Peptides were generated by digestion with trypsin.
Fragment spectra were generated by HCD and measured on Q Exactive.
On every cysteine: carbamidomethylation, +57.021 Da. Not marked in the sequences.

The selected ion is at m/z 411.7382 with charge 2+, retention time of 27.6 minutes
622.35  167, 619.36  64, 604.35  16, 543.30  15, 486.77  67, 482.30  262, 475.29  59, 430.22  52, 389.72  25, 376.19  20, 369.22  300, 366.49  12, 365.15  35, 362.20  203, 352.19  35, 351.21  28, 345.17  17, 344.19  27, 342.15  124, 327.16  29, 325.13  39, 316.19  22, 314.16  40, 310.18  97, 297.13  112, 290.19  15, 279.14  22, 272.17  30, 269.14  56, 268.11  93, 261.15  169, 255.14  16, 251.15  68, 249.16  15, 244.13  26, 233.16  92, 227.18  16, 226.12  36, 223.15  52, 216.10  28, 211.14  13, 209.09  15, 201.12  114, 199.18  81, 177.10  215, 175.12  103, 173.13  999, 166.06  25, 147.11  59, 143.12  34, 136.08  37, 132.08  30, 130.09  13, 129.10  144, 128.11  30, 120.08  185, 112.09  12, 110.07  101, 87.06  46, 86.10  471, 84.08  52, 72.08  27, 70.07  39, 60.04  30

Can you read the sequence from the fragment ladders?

Precursor: m/z 411.7382; charge: 2+; neutral mass: 821.462 Da.

From a start of water plus a proton (19.018), the y ions read from the C-terminal end:
y1 147.11: +128.09 = K
y2 261.15: +114.04 = N
y3 362.20: +101.05 = T
y4 475.29: +113.09 = L/I
y5 622.35: +147.06 = F
Whole peptide (MH+) minus the last y ion: 200.12 = possibly L/I + S, or T + V

That gives {200.12}FLTNK; these steps do not settle the rest. Each L may be isoleucine.

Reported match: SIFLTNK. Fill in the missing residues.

200.12 = SI (calculated 200.116)
The whole peptide comes to 821.465 Da, against 821.462 measured.

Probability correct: 99%
Ions assigned:
m/z 173.13: a2
m/z 86.10: Imm-L/I
m/z 362.20: y3
m/z 120.08: Imm-F
m/z 261.15: y2
m/z 622.35: y5
m/z 129.10: y1-H2O
m/z 201.12: b2
m/z 147.11: y1
m/z 475.29: y4
m/z 84.08: Imm-K-NH3
m/z 87.06: Imm-N
m/z 60.04: a1
m/z 216.10: internal-TN
m/z 344.19: y3-H2O
m/z 244.13: y2-NH3
m/z 345.17: y3-NH3
m/z 604.35: y5-H2O
m/z 130.09: y1-NH3